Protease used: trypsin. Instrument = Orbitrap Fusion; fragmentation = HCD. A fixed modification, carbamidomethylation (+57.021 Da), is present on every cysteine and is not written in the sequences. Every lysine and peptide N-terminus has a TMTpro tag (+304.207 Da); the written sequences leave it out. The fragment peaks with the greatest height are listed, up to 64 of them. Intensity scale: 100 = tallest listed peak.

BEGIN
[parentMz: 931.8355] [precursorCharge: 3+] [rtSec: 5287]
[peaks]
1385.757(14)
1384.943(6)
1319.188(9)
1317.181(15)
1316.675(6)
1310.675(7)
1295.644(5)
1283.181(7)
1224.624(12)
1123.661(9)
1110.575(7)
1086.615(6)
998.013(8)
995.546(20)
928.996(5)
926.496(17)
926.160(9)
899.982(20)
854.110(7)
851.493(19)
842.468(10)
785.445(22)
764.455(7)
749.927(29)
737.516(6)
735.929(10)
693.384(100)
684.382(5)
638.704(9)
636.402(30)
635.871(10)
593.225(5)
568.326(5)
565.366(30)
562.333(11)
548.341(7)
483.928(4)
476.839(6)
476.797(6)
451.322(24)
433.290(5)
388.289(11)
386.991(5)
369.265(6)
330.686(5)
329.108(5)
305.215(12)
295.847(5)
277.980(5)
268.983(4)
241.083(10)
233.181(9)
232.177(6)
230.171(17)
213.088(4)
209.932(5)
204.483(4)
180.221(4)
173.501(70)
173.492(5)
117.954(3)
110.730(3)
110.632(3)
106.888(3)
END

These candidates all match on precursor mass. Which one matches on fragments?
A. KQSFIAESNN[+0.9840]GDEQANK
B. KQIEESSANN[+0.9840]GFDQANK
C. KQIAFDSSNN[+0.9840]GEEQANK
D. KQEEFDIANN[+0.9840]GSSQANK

The answer is D. Matches (b and y ions) = 7 for A, 7 for B, 7 for C and 21 for D.

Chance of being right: 0.99
Labelled peaks:
m/z 693.384: b6++
m/z 636.402: y3
m/z 565.366: y2
m/z 749.927: b7++
m/z 451.322: y1
m/z 785.445: b8++
m/z 899.982: b10++
m/z 995.546: y7
m/z 851.493: y5
m/z 926.496: parent-NH3+++ iso1
m/z 1385.757: b6
m/z 305.215: tag ion
m/z 1224.624: y9
m/z 562.333: b4++
m/z 842.468: b9++
m/z 635.871: b5++
m/z 1123.661: b4
m/z 926.160: parent-NH3+++
m/z 1110.575: y8
m/z 764.455: y4
m/z 548.341: y2-NH3
m/z 369.265: b1++
m/z 737.516: b1
m/z 684.382: b6-H2O++
m/z 1295.644: y10
m/z 433.290: b2++